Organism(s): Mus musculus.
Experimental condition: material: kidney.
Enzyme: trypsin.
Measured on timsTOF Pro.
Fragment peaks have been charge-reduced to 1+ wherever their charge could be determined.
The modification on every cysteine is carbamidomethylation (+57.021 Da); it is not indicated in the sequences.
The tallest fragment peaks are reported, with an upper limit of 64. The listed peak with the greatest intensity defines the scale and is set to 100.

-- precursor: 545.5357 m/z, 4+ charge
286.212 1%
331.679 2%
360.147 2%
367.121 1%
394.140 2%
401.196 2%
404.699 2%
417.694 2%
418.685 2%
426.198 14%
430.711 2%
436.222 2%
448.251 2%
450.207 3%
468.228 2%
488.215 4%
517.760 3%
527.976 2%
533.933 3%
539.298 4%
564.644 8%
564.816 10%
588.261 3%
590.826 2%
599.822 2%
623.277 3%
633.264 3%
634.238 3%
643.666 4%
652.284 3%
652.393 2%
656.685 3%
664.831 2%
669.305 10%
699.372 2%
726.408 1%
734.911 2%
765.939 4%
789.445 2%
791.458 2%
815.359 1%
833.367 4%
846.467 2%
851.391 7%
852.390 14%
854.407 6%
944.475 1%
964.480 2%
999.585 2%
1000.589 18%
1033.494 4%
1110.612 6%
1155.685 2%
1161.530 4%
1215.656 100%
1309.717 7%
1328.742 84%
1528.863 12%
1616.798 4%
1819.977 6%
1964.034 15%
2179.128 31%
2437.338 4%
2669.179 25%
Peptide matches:
  SQGSQYK[Lactyl]ISEPLHIHQVR [90%]
PTMs: lactylation on K7 | Formula: C95H151N29O30 | Mass error: -2.0 ppm | Bond coverage: 11 of 17 | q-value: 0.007 | Organism: Mus musculus | Neutral mass: 2178.114 Da | Termini: one end was not made by the enzyme
Fragment matches:
* 539.298 = y(4)
* 652.393 = y(5) +I
* 789.445 = y(6) +H
* 999.585 = y(8) +PL
* 564.816 = y(9)++ +E
* 1215.656 = y(10) +S
* 1328.742 = y(11) +I
* 1528.863 = y(12) +K[Lactyl]
* 846.467 = y(13)++ +Y
* 564.644 = y(13)+++
* 1819.977 = y(14) +Q
* 1964.034 = y(16) +GS
* 360.147 = b(4)
* 488.215 = b(5) +Q
* 851.391 = b(7) +YK[Lactyl]
* 426.198 = b(7)++
* 964.480 = b(8) +I
* 1110.612 = y(9)-H2O
* 599.822 = y(10)-NH3++
* 633.264 = b(6)-H2O
* 634.238 = b(6)-NH3
* 833.367 = b(7)-H2O
* 1033.494 = b(9)-H2O
* 944.475 = b(16)-H2O++
* 2179.128 = precursor
* 726.408 = PLHIHQ internal